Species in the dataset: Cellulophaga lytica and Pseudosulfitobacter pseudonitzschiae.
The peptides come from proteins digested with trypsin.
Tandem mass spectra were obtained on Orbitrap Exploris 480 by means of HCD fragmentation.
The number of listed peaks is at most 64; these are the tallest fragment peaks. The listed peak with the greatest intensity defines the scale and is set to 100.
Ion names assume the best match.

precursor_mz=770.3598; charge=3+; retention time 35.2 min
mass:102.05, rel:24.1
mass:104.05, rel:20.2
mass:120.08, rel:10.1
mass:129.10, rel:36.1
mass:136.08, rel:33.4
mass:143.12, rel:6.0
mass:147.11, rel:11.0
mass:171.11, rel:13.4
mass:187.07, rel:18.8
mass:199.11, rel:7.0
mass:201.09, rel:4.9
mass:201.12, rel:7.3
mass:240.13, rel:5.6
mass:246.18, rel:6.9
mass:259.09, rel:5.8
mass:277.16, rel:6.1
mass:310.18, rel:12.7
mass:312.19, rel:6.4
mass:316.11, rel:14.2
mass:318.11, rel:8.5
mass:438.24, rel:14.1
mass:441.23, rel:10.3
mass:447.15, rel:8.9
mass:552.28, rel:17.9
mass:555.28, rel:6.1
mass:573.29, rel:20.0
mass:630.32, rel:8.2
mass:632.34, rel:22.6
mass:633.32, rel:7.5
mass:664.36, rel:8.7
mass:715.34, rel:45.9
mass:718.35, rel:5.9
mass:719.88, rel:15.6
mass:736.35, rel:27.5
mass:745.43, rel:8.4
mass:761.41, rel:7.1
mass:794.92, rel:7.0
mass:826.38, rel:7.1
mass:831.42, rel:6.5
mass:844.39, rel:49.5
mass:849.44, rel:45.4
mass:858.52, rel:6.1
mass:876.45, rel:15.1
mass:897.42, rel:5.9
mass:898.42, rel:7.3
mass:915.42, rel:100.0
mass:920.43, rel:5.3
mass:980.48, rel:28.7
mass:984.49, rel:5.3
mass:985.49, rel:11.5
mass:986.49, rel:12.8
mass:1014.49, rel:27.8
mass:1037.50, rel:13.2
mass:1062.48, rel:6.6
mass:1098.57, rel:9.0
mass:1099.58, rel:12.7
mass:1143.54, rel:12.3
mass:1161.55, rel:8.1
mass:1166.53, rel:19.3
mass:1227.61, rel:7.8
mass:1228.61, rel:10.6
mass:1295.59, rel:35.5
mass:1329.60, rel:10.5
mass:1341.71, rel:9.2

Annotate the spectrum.
  147.11 y1 +K
  310.18 y2 +Y
  438.24 y4 +GA
  552.28 y5 +N
  715.34 y6 +Y
  844.39 y7 +E
  915.42 y8 +A
  1014.49 y9 +V
  1143.54 y10 +E
  1329.60 y12 +GE
  573.29 b5
  736.35 b6 +Y
  849.44 b7 +L
  980.48 b8 +M
  1037.50 b9 +G
  1166.53 b10 +E
  1295.59 b11 +E
  129.10 y1-H2O
  826.38 y7-H2O
  555.28 b5-H2O
  718.35 b6-H2O
  831.42 b7-H2O
  143.12 int. VA-CO
  171.11 int. VA
  187.07 int. GE
  201.09 int. AE
  201.12 int. SI
  259.09 int. EE
  277.16 int. IY
  316.11 int. GEE
  318.11 int. MGE
  447.15 int. MGEE
  102.05 imm(E)
  104.05 imm(M)
  136.08 imm(Y)

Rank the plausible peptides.
KDESIYLMGEEVAEYNGAYK - near certain

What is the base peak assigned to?
The signal at m/z 915.42 corresponds to y8, namely the last 8 residues (AEYNGAYK), charge 1+.

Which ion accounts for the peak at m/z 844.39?
m/z 844.39 is identified as y7, representing the last 7 residues (EYNGAYK), charge 1+.

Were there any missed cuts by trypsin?
The chain stayed uncut after K1, which makes 1.